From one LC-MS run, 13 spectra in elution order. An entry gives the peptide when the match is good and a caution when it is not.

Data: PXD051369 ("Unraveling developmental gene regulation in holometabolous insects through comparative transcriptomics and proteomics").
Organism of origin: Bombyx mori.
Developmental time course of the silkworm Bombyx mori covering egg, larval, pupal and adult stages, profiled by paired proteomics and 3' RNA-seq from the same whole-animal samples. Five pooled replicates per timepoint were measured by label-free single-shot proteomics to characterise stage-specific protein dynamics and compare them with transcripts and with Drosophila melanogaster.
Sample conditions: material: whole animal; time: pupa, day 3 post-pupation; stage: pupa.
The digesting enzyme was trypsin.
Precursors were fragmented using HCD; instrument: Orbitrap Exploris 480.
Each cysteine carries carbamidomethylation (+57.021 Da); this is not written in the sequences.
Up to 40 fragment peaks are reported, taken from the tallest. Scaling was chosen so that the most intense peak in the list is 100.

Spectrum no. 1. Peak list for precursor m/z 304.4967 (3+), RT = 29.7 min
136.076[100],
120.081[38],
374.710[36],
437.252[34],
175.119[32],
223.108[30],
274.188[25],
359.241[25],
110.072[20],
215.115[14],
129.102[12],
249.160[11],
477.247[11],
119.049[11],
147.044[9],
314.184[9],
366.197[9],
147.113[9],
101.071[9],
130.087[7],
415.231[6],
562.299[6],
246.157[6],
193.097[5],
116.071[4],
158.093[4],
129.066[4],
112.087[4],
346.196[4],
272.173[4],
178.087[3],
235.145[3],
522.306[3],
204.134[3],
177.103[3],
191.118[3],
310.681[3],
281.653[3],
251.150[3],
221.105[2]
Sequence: unidentified
Precursor neutral mass: 910.468 Da

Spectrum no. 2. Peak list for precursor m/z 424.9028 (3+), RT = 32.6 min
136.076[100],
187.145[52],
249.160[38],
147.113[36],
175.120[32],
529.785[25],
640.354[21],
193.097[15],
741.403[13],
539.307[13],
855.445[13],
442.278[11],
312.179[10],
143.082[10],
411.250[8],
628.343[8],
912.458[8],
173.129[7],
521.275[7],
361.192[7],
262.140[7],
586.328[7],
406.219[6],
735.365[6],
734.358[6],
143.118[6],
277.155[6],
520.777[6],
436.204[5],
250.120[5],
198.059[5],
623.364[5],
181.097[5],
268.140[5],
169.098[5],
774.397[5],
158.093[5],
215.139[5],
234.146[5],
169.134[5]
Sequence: TIQRPAGISSDK (fairly high, 85%)
Monoisotopic mass: 1271.6834 Da
Precursor neutral mass: 1271.687 Da
Order not fixed by the main ion series: Q3-R4, P5-I8
Fragment matches: a2 187.15 | y1 147.11 | y10²⁺ 529.79 | y10-NH3²⁺ 521.28 | y2 262.14 | y11²⁺ 586.33 | y10-H2O²⁺ 520.78 | y4 436.20 | y8 774.40 | b2 215.14

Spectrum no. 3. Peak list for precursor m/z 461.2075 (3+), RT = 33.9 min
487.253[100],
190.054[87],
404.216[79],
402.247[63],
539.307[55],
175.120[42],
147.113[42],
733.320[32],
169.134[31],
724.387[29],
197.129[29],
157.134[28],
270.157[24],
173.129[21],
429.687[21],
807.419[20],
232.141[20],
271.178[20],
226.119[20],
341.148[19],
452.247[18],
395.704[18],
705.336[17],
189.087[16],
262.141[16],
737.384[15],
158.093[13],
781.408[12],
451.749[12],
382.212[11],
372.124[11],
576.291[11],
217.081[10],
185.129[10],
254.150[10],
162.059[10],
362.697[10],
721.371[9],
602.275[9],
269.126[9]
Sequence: no confident match
Precursor neutral mass: 1380.601 Da

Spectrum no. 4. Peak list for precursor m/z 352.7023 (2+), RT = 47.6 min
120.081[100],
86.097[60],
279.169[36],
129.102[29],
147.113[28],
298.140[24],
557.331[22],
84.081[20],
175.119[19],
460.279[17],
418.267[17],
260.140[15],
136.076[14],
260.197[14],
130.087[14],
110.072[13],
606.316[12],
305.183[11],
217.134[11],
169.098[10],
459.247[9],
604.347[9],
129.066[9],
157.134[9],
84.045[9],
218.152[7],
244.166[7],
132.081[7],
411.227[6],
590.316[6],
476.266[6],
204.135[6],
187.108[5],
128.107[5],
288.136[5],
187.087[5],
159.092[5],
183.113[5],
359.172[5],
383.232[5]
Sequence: none found
Precursor neutral mass: 703.390 Da

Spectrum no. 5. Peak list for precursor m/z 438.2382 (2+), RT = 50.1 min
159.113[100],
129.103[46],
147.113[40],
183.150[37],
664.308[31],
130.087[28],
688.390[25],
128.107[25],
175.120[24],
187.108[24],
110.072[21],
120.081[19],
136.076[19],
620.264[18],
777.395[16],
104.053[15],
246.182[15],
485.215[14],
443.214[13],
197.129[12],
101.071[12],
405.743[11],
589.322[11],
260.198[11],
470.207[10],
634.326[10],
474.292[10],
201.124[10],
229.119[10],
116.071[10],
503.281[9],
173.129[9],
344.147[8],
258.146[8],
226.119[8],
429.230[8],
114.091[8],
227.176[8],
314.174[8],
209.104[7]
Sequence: QLMDLQK (medium, 80%)
Precursor neutral mass: 874.462 Da
Fragment matches: y1-H2O 129.10 | y1 147.11 | y1-NH3 130.09 | imm M 104.05 | a1 101.07 | b4-H2O 470.21 | y5 634.33 | y4 503.28 | y2-NH3 258.15 | p-H2O²⁺ 429.23

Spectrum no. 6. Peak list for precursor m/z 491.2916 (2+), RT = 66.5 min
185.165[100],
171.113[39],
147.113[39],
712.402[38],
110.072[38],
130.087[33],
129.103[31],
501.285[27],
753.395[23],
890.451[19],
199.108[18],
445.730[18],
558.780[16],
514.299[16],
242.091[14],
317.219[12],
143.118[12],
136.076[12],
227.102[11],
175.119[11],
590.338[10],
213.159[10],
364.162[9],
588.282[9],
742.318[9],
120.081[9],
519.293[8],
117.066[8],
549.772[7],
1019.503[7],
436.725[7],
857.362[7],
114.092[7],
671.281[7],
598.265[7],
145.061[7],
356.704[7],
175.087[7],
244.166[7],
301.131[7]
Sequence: VAVPTPELR (medium, 75%)
Precursor neutral mass: 980.569 Da
Fragment matches: b2 171.11 | y6 712.40 | y4 514.30 | a2 143.12 | y1 175.12 | y6²⁺ 356.70

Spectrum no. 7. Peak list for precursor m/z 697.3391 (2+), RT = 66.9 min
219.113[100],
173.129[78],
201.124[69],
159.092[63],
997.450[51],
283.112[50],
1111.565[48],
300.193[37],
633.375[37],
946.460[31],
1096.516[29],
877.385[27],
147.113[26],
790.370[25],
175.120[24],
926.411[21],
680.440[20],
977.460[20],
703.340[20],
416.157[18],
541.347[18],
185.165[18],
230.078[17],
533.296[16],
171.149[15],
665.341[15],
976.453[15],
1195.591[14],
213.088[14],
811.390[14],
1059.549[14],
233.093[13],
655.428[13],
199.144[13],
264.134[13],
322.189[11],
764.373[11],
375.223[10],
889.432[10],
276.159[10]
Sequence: no reliable match
Precursor neutral mass: 1392.664 Da

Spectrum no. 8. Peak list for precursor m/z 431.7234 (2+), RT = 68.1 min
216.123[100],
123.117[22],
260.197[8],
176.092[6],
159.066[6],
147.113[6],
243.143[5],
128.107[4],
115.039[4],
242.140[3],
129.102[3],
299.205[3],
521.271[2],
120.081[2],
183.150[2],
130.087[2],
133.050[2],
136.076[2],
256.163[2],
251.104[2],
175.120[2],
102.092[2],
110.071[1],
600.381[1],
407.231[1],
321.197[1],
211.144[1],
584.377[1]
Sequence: no confident match
Precursor neutral mass: 861.432 Da

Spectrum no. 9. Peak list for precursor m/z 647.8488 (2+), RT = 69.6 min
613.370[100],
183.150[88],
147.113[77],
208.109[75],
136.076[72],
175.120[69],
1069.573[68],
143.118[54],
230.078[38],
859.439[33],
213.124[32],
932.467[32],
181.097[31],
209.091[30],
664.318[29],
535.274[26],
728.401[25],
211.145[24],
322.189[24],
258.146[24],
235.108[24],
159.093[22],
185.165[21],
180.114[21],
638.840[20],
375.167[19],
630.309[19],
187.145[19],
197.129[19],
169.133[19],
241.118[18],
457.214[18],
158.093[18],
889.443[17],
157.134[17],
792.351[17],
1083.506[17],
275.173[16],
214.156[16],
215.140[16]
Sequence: QPPIMDPAGLQK (fairly high, 95%)
Monoisotopic mass: 1293.6751 Da
Precursor neutral mass: 1293.683 Da
Order not fixed by the main ion series: Q1-P2, P3-I4, P7-L10
Fragment matches: y6 613.37 | y1 147.11 | b2-H2O 208.11 | y10 1069.57 | y8 859.44 | b2-NH3 209.09 | b6-H2O 664.32 | y7 728.40 | y2-NH3 258.15 | p-H2O²⁺ 638.84 | int. PIMD 457.21 | y2 275.17

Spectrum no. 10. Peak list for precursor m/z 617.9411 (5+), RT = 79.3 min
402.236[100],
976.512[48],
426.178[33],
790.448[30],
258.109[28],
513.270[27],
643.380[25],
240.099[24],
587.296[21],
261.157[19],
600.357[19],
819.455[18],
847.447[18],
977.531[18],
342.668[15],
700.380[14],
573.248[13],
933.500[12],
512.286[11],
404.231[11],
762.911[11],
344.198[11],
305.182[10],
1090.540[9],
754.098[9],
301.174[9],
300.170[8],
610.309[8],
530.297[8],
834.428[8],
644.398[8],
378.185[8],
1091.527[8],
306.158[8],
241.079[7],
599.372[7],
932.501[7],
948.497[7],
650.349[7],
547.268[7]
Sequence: not identified
Precursor neutral mass: 3084.669 Da

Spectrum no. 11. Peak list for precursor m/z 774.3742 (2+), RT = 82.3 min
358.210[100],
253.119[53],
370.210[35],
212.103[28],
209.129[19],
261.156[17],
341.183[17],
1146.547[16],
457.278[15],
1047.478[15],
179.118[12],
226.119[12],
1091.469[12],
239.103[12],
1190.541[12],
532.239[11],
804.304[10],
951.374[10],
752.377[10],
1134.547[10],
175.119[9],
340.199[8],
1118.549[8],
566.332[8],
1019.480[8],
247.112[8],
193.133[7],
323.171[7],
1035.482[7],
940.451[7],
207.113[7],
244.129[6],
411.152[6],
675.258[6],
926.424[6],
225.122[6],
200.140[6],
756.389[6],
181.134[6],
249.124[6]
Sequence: no reliable match
Precursor neutral mass: 1546.734 Da

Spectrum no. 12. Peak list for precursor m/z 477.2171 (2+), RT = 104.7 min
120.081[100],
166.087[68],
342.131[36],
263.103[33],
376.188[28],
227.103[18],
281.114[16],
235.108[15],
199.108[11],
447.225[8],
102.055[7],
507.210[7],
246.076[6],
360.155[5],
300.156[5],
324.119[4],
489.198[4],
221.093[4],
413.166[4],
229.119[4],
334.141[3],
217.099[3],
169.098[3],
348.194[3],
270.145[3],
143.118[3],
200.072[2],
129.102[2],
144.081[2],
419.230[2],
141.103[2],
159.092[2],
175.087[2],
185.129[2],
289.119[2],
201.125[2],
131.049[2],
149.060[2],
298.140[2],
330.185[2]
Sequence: FDLAPEDF (medium, 75%)
Precursor neutral mass: 952.420 Da
Fragment matches: imm F 120.08 | y1 166.09 | int. PED 342.13 | b2 263.10 | b3 376.19 | int. PE 227.10 | y2 281.11 | a2 235.11 | int. PE-CO 199.11 | b4 447.23 | imm E 102.06 | y4 507.21 | int. DLA 300.16 | int. PED-H2O 324.12 | y4-H2O 489.20 | int. APED 413.17 | int. DL 229.12 | int. AP 169.10 | a3 348.19 | a4 419.23 | int. AP-CO 141.10 | int. LA 185.13 | int. DL-CO 201.13 | int. APE 298.14

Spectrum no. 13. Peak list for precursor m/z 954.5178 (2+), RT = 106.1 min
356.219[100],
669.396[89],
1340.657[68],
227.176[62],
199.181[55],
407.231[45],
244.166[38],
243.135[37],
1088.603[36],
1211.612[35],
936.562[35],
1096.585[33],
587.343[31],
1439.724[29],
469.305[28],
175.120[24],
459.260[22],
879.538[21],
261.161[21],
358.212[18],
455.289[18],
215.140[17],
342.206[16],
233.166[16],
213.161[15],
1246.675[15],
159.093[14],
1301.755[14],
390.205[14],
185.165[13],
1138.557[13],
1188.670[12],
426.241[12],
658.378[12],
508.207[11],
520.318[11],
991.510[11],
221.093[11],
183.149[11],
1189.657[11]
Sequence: LLELVEDCGPLPLTNPK (fairly high, 90%)
Monoisotopic mass: 1907.0074 Da
Precursor neutral mass: 1907.021 Da
Order not fixed by the main ion series: P10-L11, P12-L13, P16-K17
Fragment matches: b3 356.22 | y6 669.40 | y12 1340.66 | b2 227.18 | a2 199.18 | y2 244.17 | int. LE 243.14 | y11 1211.61 | y9 936.56 | y10 1096.59 | y13 1439.72 | b4 469.31 | y4 459.26 | y8 879.54 | y3 358.21 | int. LELV 455.29 | int. LT 215.14 | int. ELV 342.21 | int. LV 213.16 | int. LV-CO 185.17